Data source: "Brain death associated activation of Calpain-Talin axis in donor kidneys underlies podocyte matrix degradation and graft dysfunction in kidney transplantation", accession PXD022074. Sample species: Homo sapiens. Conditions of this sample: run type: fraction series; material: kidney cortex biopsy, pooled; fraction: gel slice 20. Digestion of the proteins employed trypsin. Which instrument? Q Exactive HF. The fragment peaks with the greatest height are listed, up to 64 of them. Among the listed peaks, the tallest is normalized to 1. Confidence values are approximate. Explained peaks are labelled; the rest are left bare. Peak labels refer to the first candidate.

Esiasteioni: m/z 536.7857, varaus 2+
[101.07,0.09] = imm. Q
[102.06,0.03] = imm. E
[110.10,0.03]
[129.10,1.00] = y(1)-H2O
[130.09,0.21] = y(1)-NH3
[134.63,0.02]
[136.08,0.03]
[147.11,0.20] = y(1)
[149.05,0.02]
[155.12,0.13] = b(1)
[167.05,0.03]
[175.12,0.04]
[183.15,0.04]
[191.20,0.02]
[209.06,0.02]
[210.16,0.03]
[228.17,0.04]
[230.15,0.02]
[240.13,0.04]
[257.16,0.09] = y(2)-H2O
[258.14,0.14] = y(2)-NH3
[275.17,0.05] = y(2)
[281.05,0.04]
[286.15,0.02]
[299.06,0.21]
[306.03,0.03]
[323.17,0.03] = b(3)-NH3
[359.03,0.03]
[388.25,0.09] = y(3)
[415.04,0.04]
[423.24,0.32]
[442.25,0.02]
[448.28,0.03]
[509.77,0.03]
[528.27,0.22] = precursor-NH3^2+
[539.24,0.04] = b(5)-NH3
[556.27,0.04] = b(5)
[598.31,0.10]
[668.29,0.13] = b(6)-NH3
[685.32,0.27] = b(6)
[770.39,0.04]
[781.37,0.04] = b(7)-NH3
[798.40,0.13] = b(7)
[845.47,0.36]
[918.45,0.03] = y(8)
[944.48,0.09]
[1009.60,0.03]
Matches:
1. [+26.0157]-KGQSEEIQK 0.85
2. other 0.15
Mods: an acetaldehyde adduct on the N-terminus; Calculated mass: 1071.5560 Da; Mass error: +0.8 ppm; Explained intensity: 62%; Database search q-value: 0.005; Taxon: Homo sapiens; Precursor neutral mass: 1071.557 Da; Order not fixed by the main ion series: G2-E5